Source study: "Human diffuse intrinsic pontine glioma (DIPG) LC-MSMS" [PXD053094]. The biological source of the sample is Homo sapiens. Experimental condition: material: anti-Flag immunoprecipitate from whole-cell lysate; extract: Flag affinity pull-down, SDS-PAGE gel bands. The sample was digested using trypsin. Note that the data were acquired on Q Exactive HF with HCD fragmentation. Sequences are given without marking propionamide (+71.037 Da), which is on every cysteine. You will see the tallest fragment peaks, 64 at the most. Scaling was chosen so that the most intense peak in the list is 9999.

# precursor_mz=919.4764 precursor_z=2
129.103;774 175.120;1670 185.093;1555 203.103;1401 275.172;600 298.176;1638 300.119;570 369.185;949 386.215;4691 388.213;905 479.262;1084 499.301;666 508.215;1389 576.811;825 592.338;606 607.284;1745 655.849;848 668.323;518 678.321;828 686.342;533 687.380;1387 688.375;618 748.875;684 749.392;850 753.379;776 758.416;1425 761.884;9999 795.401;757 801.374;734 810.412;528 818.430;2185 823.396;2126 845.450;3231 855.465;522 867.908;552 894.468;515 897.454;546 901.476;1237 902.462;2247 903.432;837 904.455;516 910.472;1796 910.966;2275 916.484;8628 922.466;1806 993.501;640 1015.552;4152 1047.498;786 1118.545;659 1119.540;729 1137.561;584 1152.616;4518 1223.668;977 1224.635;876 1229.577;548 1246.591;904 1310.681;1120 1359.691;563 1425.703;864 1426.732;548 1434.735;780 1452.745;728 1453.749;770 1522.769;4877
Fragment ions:
y3 +GAK	275.172
y7	687.380
y10 +GQ(deam)C	1047.498
y11 +A	1118.545
y12 +Q	1246.591
y13 +I	1359.691
y14^2 +H	748.875
b4	479.262
b5 +I	592.338
y1-H2O	129.103
y12-NH3	1229.577
precursor-H2O^2	910.472
precursor-NH3^2	910.966
y11 13C	1119.540
Ranking:
  EIVHIQAGQ(deam)CGNQIGAK (25%)
  EIVHLQAGQ(deam)CGNQIGAK (25%)
  EIVHIQAGQCGN(deam)QIGAK (15%)
  none of these (35%)